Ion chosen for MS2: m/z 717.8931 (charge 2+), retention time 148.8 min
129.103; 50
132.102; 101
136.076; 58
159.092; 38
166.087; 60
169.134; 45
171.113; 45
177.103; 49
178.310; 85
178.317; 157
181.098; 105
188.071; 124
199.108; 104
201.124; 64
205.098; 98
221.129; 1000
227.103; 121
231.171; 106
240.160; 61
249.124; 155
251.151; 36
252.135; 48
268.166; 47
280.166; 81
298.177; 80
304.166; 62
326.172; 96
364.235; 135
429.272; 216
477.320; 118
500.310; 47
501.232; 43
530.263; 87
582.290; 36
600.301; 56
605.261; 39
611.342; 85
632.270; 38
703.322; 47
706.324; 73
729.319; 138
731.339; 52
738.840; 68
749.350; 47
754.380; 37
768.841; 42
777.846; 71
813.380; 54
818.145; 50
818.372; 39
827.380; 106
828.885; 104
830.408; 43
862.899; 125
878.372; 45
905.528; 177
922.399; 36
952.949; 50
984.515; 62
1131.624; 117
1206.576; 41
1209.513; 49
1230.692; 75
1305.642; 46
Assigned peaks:
mz,ion
205.098,y1 +W
304.166,y2 +V
530.263,y4 +PE
251.151,b2 +LH
364.235,b3 +L
477.320,b4 +I
905.528,b8
1131.624,b10 +PE
1230.692,b11 +V
159.092,imm. W
Rank 1: LHLIPSPFPEVW, near certain, 99%
Precursor mass error: +0.6 ppm | Explained intensity: 16% | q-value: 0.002 | Protein's organism: Homo sapiens | Observed mass: 1433.772 Da | Residues the ladder does not order: L1-H2, P5-F8, P9-E10

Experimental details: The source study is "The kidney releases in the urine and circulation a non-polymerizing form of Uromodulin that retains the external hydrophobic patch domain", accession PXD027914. The material is from Homo sapiens. Conditions of this sample: method: Orbitrap Fusion Lumos, chymotrypsin digest, EThcD. The proteins had been digested by chymotrypsin. Ions fragmented via HCD.